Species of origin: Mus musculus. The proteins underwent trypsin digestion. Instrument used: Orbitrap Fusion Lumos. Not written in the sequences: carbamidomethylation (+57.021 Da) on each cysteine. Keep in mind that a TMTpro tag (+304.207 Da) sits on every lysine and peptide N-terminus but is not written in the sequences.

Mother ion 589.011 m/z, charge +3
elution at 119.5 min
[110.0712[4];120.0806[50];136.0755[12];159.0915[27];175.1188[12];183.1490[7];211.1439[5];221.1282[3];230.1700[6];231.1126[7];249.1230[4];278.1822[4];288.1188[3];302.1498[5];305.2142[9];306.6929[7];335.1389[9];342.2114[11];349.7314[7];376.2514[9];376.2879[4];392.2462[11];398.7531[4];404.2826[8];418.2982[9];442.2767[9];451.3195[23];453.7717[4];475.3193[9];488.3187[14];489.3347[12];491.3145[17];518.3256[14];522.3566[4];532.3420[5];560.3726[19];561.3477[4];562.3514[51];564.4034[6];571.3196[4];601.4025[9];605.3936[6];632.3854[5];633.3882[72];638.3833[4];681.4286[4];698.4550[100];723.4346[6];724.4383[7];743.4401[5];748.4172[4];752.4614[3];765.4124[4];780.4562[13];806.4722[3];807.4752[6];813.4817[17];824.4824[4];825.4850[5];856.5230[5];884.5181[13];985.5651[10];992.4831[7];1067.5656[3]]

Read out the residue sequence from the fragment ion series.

Precursor: m/z 589.011; charge: 3+; neutral mass: 1764.011 Da.

Series: y; read from: C-terminus; start: water plus a proton (19.018):
y1 175.1188: +156.1010 = R
y 488.3187: +313.1999 = residues not identified by this step
y 601.4025: +113.0838 = L/I
y 698.4550: +97.0525 = P
y 813.4817: +115.0267 = D
y 884.5181: +71.0364 = A
y 985.5651: +101.0470 = T
From the end of the y ladder to the whole peptide (MH+): 779.45 = residues not identified by this step

b series (read from the N-terminus; start 1.007, a proton):
b1 392.2462: +391.2389 = S with the terminal +304.21
b2 491.3145: +99.0683 = V
b3 562.3514: +71.0369 = A
b4 633.3882: +71.0368 = A
b5 780.4562: +147.0680 = F
b 1067.5656: +287.1094 = a gap that fits T + W (order open)

Result: SVAAFTADPL[gap 313.1999]R, incomplete where a mass is shown. I and L are not distinguished.

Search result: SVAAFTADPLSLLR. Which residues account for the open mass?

Gap 313.1999 -> SLL (313.200)
Total: 1764.011 Da calculated, 1764.011 Da from the precursor.

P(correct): 99%
Peaks accounted for: Imm-F at 120.0806, y1 at 175.1188, internal-PL-CO at 183.1490, internal-PL at 211.1439, internal-FT-CO at 221.1282, internal-FT-H2O at 231.1126, internal-FT at 249.1230, internal-TAD at 288.1188, intact tag at 305.2142, y6(2+) at 349.7314, b1 at 392.2462, y4 at 488.3187, b2 at 491.3145, b3 at 562.3514, y5 at 601.4025, a4 at 605.3936, b4 at 633.3882, y6-NH3 at 681.4286, y6 at 698.4550, a5 at 752.4614, b5 at 780.4562, y7 at 813.4817, y8 at 884.5181, y9 at 985.5651, b8 at 1067.5656